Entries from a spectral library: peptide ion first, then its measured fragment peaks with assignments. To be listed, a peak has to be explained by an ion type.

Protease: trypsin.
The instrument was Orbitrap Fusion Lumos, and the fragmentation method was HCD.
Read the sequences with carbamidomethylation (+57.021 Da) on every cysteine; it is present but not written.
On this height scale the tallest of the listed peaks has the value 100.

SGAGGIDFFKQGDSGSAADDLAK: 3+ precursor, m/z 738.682
(171.113, 18) int(GI)
(186.087, 29) int(QG)
(198.087, 25) b3-H2O
(200.139, 24) y2-H2O
(201.123, 25) y2-NH3
(216.098, 69) b3
(218.150, 68) y2
(228.134, 17) int(GGI)
(229.118, 26) int(ID)
(235.107, 29) int(DF-CO)
(243.109, 18) int(GAGG)
(255.108, 24) b4-H2O
(263.102, 42) int(DF)
(273.119, 17) b4
(276.170, 50) int(FK)
(286.139, 24) int(GID)
(312.130, 75) b5-H2O
(330.141, 57) b5
(331.234, 50) y3
(343.161, 29) int(GGID)
(425.213, 17) b6-H2O
(446.261, 49) y4
(561.287, 27) y5
(632.324, 53) y6
(681.829, 47) y14^2+
(687.312, 16) b8-H2O
(703.361, 44) y7
(755.360, 20) y15^2+
(790.394, 32) y8
(828.897, 29) y16^2+
(847.415, 54) y9
(877.900, 16) y17-NH3^2+
(886.409, 46) y17^2+
(934.446, 65) y10
(999.971, 27) y20^2+
(1049.475, 23) y11
(1106.494, 100) y12
(1216.542, 16) y13-H2O
(1217.527, 43) y13-NH3
(1234.554, 39) y13
(1362.646, 23) y14
Estimated confidence: confident

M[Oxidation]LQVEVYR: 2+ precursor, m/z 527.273
(101.071, 25) imm(Q)
(102.055, 19) imm(E)
(112.087, 8) imm(R-NH3)
(136.076, 80) imm(Y)
(158.092, 11) y1-NH3
(175.119, 65) y1
(197.129, 12) b2-CH4SO
(233.132, 100) a2
(261.126, 20) b2
(325.188, 15) b3-CH4SO
(338.183, 16) y2
(389.186, 19) b3
(437.253, 14) y3
(495.275, 8) precursor-CH4SO^2+
(566.294, 27) y4
(665.364, 42) y5
(776.399, 15) y6-NH3
(793.424, 54) y6
(906.504, 10) y7
Estimated confidence: confident

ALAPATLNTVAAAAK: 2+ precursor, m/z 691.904
(129.102, 14) y1-H2O
(130.086, 5) y1-NH3
(141.102, 37) int(AP-CO)
(147.112, 14) y1
(157.133, 59) a2
(169.097, 49) int(AP)
(185.128, 100) b2
(187.144, 8) int(TL-CO)
(215.138, 4) int(TL)
(218.149, 14) y2
(240.133, 13) int(APA)
(252.133, 13) int(PAT-H2O)
(256.165, 19) b3
(270.144, 30) int(PAT)
(289.186, 12) y3
(341.181, 5) int(APAT)
(360.223, 18) y4
(383.228, 9) int(PATL)
(431.260, 27) y5
(497.270, 6) int(PATLN)
(530.328, 15) y6
(555.317, 46) y12-H2O^2+
(564.322, 84) y12^2+
(590.836, 6) y13-H2O^2+
(598.318, 5) int(PATLNT)
(599.841, 13) y13^2+
(631.375, 26) y7
(728.392, 4) y8-NH3
(745.417, 64) y8
(858.501, 41) y9
(941.538, 4) y10-H2O
(959.547, 71) y10
(1012.573, 4) y11-H2O
(1030.584, 50) y11
(1110.620, 4) y12-NH3
(1127.636, 67) y12
(1198.672, 11) y13
Estimated confidence: confident

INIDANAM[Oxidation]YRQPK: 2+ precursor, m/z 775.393
(136.075, 8) imm(Y)
(147.113, 9) y1
(200.139, 28) a2
(211.108, 16) b2-NH3
(226.154, 6) y2-H2O
(228.134, 100) b2
(244.166, 21) y2
(300.155, 4) int(IDA)
(341.219, 6) b3
(343.162, 10) int(NID)
(355.198, 6) y3-NH3
(414.199, 11) int(NIDA)
(456.246, 5) b4
(515.776, 6) y9-CH4SO^2+
(528.328, 7) y4
(547.774, 6) y9^2+
(629.832, 8) y11-CH4SO^2+
(661.832, 5) y11^2+
(686.852, 10) y12-CH4SO^2+
(691.390, 8) y5
(718.855, 5) y12^2+
(838.427, 5) y6
(845.465, 10) y7-CH4SO
(909.463, 8) y7
(959.507, 17) y8-CH4SO
(1023.509, 11) y8
(1030.546, 19) y9-CH4SO
(1094.543, 12) y9
(1145.573, 27) y10-CH4SO
(1209.572, 19) y10
(1258.657, 12) y11-CH4SO
(1322.652, 6) y11
Estimated confidence: confident

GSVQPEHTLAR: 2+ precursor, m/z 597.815
(110.071, 4) imm(H)
(145.060, 2) b2
(159.112, 2) int(SV-CO)
(175.118, 7) y1
(187.107, 2) int(SV)
(199.107, 2) int(PE-CO)
(215.138, 4) int(TL)
(216.133, 1) a3
(226.118, 27) b3-H2O
(227.102, 1) int(PE)
(228.133, 10) int(VQ)
(244.128, 7) b3
(246.155, 2) y2
(299.176, 4) y5^2+
(354.176, 2) b4-H2O
(359.239, 3) y3
(372.187, 2) b4
(403.219, 2) y7-H2O^2+
(412.224, 12) y7^2+
(460.287, 7) y4
(467.248, 12) y8-H2O^2+
(467.742, 17) y8-NH3^2+
(578.292, 1) int(PEHTL)
(589.303, 2) precursor-NH3^2+
(649.330, 1) int(PEHTLA)
(708.375, 1) y6-H2O
(726.387, 7) y6
(805.428, 3) y7-H2O
(806.417, 3) y7-NH3
(823.439, 100) y7
(933.481, 2) y8-H2O
(934.473, 8) y8-NH3
(951.497, 11) y8
Estimated confidence: confident